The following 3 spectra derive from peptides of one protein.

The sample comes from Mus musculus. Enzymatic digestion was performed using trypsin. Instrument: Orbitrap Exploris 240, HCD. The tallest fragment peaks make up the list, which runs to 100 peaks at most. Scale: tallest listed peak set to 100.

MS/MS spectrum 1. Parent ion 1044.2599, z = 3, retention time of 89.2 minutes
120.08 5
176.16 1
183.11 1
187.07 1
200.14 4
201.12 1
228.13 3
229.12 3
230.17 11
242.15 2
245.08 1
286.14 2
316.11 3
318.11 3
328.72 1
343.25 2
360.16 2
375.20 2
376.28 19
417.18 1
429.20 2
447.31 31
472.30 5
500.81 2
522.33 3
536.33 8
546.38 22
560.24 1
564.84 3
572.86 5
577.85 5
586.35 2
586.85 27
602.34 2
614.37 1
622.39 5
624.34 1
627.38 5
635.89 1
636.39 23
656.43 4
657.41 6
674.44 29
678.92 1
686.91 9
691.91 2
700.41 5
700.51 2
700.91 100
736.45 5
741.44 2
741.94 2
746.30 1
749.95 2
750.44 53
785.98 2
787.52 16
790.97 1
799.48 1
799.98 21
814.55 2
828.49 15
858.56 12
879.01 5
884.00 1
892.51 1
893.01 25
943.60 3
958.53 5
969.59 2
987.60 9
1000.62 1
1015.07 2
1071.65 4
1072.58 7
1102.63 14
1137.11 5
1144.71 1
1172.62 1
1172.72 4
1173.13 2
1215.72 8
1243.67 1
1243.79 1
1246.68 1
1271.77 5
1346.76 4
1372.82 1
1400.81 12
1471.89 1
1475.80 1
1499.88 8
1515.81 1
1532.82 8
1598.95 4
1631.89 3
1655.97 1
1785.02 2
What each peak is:
- y1 +K(tmt), 376.28
- y2 +A, 447.31
- y3 +V, 546.38
- y4 +Q, 674.44
- y5 +I, 787.52
- y6 +A, 858.56
- y7 +E, 987.60
- y8 +D, 1102.63
- y9 +L, 1215.72
- y10 +M, 1346.76
- y11 +E, 1475.80
- y12 +G, 1532.82
- y13 +V, 1631.89
- b1 +(tmt)-L, 343.25
- b2 +K(tmt), 700.51
- b3 +N, 814.55
- b4 +E, 943.60
- b4++, 472.30
- b5 +G, 1000.62
- b5++, 500.81
- b6 +A, 1071.65
- b6++, 536.33
- b7++ +T, 586.85
- b8 +V, 1271.77
- b8++, 636.39
- b9 +E, 1400.81
- b9++, 700.91
- b10 +V, 1499.88
- b10++, 750.44
- b11 +V, 1598.95
- b11++, 799.98
- b12 +G, 1655.97
- b12++, 828.49
- b13 +E, 1785.02
- b13++, 893.01
- b14++ +M, 958.53
- b15++ +L, 1015.07
- b16++ +D, 1072.58
- b17++ +E, 1137.11
- b18++ +A, 1172.62
- y4-H2O, 656.43
- y4-NH3, 657.41
- y7-H2O, 969.59
- b7-H2O++, 577.85
- b8-H2O++, 627.38
- b9-H2O++, 691.91
- b10-H2O++, 741.44
- b11-H2O++, 790.97
- b13-H2O++, 884.00
- a9, 1372.82
- a10, 1471.89
- int(TV-H2O), 183.11
- int(EG), 187.07
- int(QV-CO), 200.14
- int(TV), 201.12
- int(QV), 228.13
- int(VE), 229.12
- int(IQ), 242.15
- int(DE), 245.08
- int(VGE), 286.14
- int(DEA), 316.11
- int(GEM), 318.11
- int(MLD), 360.16
- int(VGEM), 417.18
- int(LDEA), 429.20
- intact tag, 230.17
- b10-H2O++ isotope, 741.94
- b18++ isotope, 1173.13
First choice: (tmt)-LK(tmt)NEGATVEVVGEMLDEAIQVAK(tmt)
Probability correct: 99%
Competing matches: n/a

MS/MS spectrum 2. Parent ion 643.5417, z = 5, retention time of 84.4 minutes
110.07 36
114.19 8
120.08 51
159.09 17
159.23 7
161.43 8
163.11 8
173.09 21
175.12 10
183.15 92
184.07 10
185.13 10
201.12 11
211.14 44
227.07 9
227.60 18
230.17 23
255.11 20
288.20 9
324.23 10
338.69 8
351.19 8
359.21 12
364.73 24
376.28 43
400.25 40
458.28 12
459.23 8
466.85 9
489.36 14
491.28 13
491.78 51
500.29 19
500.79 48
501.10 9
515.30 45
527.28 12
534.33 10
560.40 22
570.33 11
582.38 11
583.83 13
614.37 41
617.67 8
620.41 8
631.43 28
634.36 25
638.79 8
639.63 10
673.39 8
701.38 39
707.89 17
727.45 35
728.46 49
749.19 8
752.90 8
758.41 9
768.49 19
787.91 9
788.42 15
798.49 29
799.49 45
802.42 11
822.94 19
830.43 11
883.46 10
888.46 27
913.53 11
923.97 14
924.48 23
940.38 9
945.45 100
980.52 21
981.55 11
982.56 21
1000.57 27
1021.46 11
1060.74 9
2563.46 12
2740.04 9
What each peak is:
- y1 +K(tmt), 376.28
- y2 +I, 489.36
- y3 +A, 560.40
- y4 +A, 631.43
- y5 +H, 768.49
- y8++ +HSF, 570.33
- y10++ +GA, 634.36
- y11++ +F, 707.89
- y12++ +T, 758.41
- y13++ +E, 822.94
- y14++ +M, 888.46
- y15++ +A, 923.97
- y16++ +I, 980.52
- b1 +(tmt)-E, 359.21
- b2 +V, 458.28
- b3 +G, 515.30
- b4 +W, 701.38
- b5 +E, 830.43
- b6 +D, 945.45
- a4, 673.39
- a5, 802.42
- int(PII), 324.23
- Imm-H, 110.07
- Imm-F, 120.08
- Imm-W, 159.09
- intact tag, 230.17
- y15++ isotope, 924.48
First choice: (tmt)-EVGWEDVPIIAMETFGAHSFHAAIK(tmt)
Probability correct: 99%
Competing matches: n/a

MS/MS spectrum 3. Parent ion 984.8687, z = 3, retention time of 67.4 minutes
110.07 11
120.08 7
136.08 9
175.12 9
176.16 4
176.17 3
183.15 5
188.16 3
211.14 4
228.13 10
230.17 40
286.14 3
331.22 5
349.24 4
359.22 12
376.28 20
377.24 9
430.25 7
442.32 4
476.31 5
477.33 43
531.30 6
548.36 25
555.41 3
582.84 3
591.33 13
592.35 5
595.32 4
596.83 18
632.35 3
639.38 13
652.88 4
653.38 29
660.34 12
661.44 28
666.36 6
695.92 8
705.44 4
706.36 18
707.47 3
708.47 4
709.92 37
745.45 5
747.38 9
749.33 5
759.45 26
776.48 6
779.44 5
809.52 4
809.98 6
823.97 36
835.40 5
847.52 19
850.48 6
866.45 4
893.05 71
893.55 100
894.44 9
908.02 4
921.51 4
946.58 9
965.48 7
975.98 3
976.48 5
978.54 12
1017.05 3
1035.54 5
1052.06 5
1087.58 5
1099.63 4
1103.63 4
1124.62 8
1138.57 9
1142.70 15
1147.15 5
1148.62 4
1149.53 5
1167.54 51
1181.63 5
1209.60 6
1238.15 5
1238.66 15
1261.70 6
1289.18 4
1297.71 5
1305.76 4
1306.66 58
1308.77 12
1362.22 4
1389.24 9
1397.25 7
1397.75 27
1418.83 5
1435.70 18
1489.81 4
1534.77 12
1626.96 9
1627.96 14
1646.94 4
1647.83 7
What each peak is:
- y1 +R, 175.12
- y5, 595.32
- y6 +A, 666.36
- y7 +L, 779.44
- y8 +A, 850.48
- y9 +A, 921.51
- y10 +G, 978.54
- y11 +C(cam), 1138.57
- y12 +A, 1209.60
- y13 +P, 1306.66
- y14 +E, 1435.70
- y15 +V, 1534.77
- y20++, 1181.63
- b1 +(tmt)-F, 377.24
- b2 +V, 476.31
- b3 +D, 591.33
- b4 +D, 706.36
- b5 +E, 835.40
- b6++ +K(tmt), 596.83
- b7 +I, 1305.76
- b7++, 653.38
- b8 +L, 1418.83
- b8++, 709.92
- b9++ +V, 759.45
- b10 +E, 1646.94
- b10++, 823.97
- b12++ +PA, 908.02
- b15++ +C(cam)GA, 1052.06
- b16++ +A, 1087.58
- a1, 349.24
- Imm-F, 120.08
- Imm-Y, 136.08
- intact tag, 230.17
First choice: (tmt)-FVDDEK(tmt)ILVEPAC(cam)GAALAAVYSR
Probability correct: 99%
Competing matches: n/a
Probably co-isolated: (tmt)-EATESFASDPILYRPVAVALDTK(tmt), 3+, precursor 984.55. Ions: y1 376.28, y2 477.33, b3 531.30, y3 592.35, b4 660.34, y4 705.44, b5 747.38, y5 776.48, b6 894.44, y7 946.58, b7 965.48, y9 1142.70, b9 1167.54

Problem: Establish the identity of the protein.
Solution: L-serine dehydratase/L-threonine deaminase (Sds, Q8VBT2).

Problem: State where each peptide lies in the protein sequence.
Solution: LKNEGATVEVVGEMLDEAIQVAK (99-121), EVGWEDVPIIAMETFGAHSFHAAIK (182-206), FVDDEKILVEPACGAALAAVYSR (258-280).

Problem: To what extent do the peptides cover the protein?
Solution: 22% of the sequence (71 out of 327 residues).